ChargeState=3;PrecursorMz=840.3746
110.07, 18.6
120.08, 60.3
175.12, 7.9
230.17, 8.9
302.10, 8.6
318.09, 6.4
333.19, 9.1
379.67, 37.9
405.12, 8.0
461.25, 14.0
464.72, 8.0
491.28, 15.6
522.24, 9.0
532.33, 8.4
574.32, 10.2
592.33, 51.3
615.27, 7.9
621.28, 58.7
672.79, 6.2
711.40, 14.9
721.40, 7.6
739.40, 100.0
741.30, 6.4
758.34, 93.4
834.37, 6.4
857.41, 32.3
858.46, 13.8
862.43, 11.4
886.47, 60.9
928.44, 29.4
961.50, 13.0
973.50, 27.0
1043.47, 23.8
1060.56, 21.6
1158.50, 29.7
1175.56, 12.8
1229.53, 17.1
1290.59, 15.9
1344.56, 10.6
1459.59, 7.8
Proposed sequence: (+229.16)-GGFTFFSSDDADDAVHC(+57.02)QGTR (99%)
Mods: a TMT 6/10/11-plex tag on the N-terminus and carbamidomethylation on C17
Calculated mass: 2518.1022 Da
Error: -0.1 ppm
Cleavages seen: 17 of 20
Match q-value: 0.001
Organism: Chlamydomonas reinhardtii
Residues the ladder does not order: G1-F3, G19-T20
Matched peaks: {"175.12": "y1 +R", "333.19": "y3 +GT", "461.25": "y4 +Q", "621.28": "y5 +C(+57.02)", "758.34": "y6 +H", "379.67": "y6 2+", "857.41": "y7 +V", "928.44": "y8 +A", "464.72": "y8 2+", "1043.47": "y9 +D", "522.24": "y9 2+", "1158.50": "y10 +D", "1229.53": "y11 +A", "615.27": "y11 2+", "1344.56": "y12 +D", "672.79": "y12 2+", "1459.59": "y13 +D", "491.28": "b3 +(+229.16)-GGF", "592.33": "b4 +T", "739.40": "b5 +F", "886.47": "b6 +F", "973.50": "b7 +S", "1175.56": "b9 +SD", "1290.59": "b10 +D", "574.32": "b4-H2O", "711.40": "a5", "834.37": "precursor-H2O 3+", "302.10": "int(DDA)", "318.09": "int(SDD)", "405.12": "int(SSDD)", "110.07": "imm H", "120.08": "imm F", "230.17": "cleaved tag"}

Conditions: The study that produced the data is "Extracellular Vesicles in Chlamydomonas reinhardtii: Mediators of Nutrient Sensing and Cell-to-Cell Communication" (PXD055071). Species: Chlamydomonas reinhardtii. Recorded for this sample: material: extracellular vesicles from culture medium. Enzyme: trypsin. Fragmentation by HCD; spectra measured on Orbitrap Fusion.